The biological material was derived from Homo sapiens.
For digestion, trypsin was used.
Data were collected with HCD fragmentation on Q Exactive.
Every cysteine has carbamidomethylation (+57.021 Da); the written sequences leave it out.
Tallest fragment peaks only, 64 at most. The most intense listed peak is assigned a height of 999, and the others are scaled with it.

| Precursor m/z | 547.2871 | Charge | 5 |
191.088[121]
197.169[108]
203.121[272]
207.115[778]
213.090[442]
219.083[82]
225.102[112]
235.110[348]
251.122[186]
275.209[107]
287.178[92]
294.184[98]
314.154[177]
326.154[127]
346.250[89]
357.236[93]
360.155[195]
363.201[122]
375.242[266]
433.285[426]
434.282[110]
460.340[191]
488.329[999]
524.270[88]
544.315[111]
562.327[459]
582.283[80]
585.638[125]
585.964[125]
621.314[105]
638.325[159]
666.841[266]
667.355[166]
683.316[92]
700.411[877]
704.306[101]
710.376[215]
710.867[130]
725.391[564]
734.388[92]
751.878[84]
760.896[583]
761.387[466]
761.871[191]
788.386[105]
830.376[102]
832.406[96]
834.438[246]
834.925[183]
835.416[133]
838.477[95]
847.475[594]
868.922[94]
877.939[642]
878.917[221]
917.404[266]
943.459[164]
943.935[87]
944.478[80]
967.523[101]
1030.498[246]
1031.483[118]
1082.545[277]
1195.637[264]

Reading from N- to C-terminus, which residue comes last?
That is lysine (K).

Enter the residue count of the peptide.
The peptide has 23 residues.

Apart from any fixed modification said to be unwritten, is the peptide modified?
None.

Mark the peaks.
y2 +KK = 275.209 | y3 +A = 346.250 | y4 +S = 433.285 | y5 +E = 562.327 | y6 +Y = 725.391 | y6++ = 363.201 | y7 +L = 838.477 | y8 +E = 967.523 | y9 +D = 1082.545 | y10 +I = 1195.637 | y11++ +H = 666.841 | y12++ +S = 710.376 | y13++ +T = 760.896 | y14++ +F = 834.438 | y15++ +S = 877.939 | y15+++ = 585.638 | y16++ +M = 943.459 | b3 +KFV = 375.242 | b4 +I = 488.329 | b6 +PD = 700.411 | b7 +F = 847.475 | y5-H2O = 544.315 | y13-H2O++ = 751.878 | y15-H2O++ = 868.922 | b3-H2O = 357.236 | b9-H2O++ = 524.270 | internal MS-CO = 191.088 | internal SF-CO = 207.115 | internal PD = 213.090 | internal MS = 219.083 | internal SH = 225.102 | internal SF = 235.110

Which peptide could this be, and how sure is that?
KFVIPDFMSFTSHIDELYESAKK
Confidence: 0.99